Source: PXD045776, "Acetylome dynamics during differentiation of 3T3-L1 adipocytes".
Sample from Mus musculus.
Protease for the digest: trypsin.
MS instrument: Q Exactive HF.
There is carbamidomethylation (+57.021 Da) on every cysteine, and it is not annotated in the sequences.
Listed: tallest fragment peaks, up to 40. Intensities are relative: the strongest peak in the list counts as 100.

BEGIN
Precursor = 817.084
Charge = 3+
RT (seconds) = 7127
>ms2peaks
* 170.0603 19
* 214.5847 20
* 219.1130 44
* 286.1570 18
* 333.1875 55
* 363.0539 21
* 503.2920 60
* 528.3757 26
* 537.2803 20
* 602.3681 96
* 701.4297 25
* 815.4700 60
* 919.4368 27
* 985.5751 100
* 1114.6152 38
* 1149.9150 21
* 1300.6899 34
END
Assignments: 333.1875 y3+; 503.2920 y4+; 602.3681 y5+; 701.4297 y6+; 815.4700 y7+; 985.5751 y9+; 1114.6152 y10+; 1300.6899 y11+; 919.4368 b9+
Proposed peptide: YMNSGPVVAMVWEGLNVVK(ac)TGR
Posterior probability: 0.90
Mods: acetylation on K19
Chemical formula: C109H173N29O31S2
Calculated monoisotopic mass: 2448.2294 Da
Intensity explained: 72%
Backbone bonds with an ion: 9 of 21
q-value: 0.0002
Stretches of unproven order: Y1-A9, M10-V11, G14-L15, T20-R22